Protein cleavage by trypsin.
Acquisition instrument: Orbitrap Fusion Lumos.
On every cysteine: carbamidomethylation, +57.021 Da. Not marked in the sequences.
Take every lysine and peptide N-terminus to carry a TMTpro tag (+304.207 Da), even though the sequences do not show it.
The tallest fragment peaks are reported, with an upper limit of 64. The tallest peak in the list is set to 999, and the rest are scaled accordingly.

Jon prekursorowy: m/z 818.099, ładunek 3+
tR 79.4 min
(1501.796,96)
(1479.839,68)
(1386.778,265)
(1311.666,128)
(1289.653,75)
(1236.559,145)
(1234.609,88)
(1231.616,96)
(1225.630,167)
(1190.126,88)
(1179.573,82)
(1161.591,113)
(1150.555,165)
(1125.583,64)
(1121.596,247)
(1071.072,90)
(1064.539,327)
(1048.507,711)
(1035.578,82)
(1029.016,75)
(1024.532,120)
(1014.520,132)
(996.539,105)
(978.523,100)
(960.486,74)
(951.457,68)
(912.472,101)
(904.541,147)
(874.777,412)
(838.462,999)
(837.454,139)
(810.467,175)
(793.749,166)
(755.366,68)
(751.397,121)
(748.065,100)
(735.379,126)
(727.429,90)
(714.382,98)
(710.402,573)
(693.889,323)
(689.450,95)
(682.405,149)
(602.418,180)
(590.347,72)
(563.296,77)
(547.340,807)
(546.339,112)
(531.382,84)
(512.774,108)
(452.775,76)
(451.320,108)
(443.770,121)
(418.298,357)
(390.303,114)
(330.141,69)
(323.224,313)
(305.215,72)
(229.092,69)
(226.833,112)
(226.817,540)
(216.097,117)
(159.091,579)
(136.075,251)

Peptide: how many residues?
Number of residues: 19.

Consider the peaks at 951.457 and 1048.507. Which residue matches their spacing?
A residue mass of 97.053, that of proline (P), matches the observed gap of 97.050.

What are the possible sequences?
ILASQSMQQLPTDMQSTLR, almost certain, 99%

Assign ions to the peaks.
735.379 (y6); 951.457 (y8); 1048.507 (y9); 1161.591 (y10); 1289.653 (y11); 418.298 (b1); 531.382 (b2); 602.418 (b3); 689.450 (b4); 904.541 (b6); 1035.578 (b7); 1386.778 (b10-H2O); 390.303 (a1); 305.215 (cleaved tag)